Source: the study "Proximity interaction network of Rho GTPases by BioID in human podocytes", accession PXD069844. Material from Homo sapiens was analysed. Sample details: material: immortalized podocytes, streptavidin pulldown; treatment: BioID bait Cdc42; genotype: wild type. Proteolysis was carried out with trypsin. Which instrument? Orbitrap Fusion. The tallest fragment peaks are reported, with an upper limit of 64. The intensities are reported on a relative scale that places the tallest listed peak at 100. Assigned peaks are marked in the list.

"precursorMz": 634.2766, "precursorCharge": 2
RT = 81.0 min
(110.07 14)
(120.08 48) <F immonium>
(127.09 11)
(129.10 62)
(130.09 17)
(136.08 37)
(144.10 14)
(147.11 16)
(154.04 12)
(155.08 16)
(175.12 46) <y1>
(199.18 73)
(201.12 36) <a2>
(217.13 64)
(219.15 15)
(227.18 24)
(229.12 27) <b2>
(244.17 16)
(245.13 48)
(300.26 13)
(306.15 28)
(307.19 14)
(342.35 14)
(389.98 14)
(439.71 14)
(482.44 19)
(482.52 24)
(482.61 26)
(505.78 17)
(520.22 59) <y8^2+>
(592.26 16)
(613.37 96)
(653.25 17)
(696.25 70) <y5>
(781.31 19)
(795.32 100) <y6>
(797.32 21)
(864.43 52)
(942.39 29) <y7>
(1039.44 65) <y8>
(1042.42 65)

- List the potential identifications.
  1. VEPFVC[Carboxymethyl]AQC[Carboxymethyl]R: 0.99

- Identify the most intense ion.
  m/z 795.32 is labelled y6, which refers to the last 6 residues (VCAQCR), charge 1+.